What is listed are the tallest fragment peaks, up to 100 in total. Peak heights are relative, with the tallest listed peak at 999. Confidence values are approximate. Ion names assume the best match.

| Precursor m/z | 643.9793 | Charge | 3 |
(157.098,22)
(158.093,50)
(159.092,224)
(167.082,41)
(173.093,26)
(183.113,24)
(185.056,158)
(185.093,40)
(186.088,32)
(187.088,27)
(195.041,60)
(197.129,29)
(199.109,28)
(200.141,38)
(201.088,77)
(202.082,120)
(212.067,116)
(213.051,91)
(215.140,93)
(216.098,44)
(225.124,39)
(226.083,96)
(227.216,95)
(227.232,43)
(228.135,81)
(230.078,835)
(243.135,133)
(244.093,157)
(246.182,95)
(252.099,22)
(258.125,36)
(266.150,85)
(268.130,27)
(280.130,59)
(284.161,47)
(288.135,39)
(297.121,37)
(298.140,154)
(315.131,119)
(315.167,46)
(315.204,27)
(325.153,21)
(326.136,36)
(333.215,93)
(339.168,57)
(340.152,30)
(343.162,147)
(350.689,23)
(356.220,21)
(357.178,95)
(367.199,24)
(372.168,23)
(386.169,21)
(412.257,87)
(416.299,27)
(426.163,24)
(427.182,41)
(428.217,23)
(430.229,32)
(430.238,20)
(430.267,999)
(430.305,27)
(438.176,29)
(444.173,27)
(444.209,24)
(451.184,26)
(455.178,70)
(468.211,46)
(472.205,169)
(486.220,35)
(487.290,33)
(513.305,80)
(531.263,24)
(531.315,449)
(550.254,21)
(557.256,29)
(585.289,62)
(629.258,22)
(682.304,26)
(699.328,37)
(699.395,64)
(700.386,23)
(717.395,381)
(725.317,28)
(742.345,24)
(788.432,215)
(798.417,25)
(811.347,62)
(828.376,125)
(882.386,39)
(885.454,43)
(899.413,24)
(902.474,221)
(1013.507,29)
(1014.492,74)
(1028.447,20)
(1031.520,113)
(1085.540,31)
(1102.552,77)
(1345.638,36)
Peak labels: 157.098 (internal-PS-CO); 158.093 (internal-NA-CO); 159.092 (immonium W); 167.082 (internal-PS-H2O); 173.093 (internal-Q[+0.9840]A-CO); 185.093 (internal-PS); 186.088 (internal-NA); 199.109 (internal-TP); 200.141 (internal-NI-CO); 201.088 (internal-Q[+0.9840]A); 202.082 (a2); 212.067 (b2-H2O); 213.051 (b2-NH3); 215.140 (internal-IE-CO); 216.098 (internal-NQ[+0.9840]-CO); 225.124 (internal-IE-H2O); 228.135 (internal-NI); 230.078 (b2); 243.135 (internal-IE); 244.093 (internal-NQ[+0.9840]); 246.182 (y2); 258.125 (internal-AW); 266.150 (internal-PSV-H2O); 284.161 (internal-PSV); 288.135 (internal-WT); 315.131 (internal-NQ[+0.9840]A); 315.167 (a3); 315.204 (y3-H2O); 325.153 (b3-H2O); 326.136 (b3-NH3); 333.215 (y3); 339.168 (internal-NIE-H2O); 343.162 (b3); 350.689 (y6-NH3++); 356.220 (internal-IEL); 357.178 (internal-NIE); 372.168 (internal-NAW); 386.169 (internal-AENA); 412.257 (y4-H2O); 428.217 (internal-LNQ[+0.9840]A); 430.267 (y4); 444.173 (internal-NQ[+0.9840]AE); 444.209 (a4); 455.178 (b4-NH3); 472.205 (b4); 486.220 (internal-ELNQ[+0.9840]); 513.305 (y5-H2O); 531.315 (y5); 585.289 (b5); 682.304 (b6-NH3); 699.328 (b6); 717.395 (y6); 788.432 (y7); 811.347 (b7-NH3); 828.376 (b7); 882.386 (b8-NH3); 885.454 (y8-NH3); 899.413 (b8); 902.474 (y8); 1013.507 (y9-H2O); 1014.492 (y9-NH3); 1028.447 (b9); 1031.520 (y9); 1102.552 (y10); 1345.638 (y12)
Sequence: DNIELNQ[+0.9840]AENAWTPSVK (confidence 75%); else DNIELN[+0.9840]QAENAWTPSVK (confidence 25%)
Protein match: Eukaryotic translation initiation factor 4 gamma 1a isoform X1 (eif4g1a, A0A8M3B020)
Protein positions: 745-761
Taxon: Danio rerio
Neutral mass: 1928.916 Da

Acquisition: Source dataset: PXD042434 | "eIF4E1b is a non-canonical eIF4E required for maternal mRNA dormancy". Species: Danio rerio. Digestion enzyme: trypsin. The fragments were produced by HCD.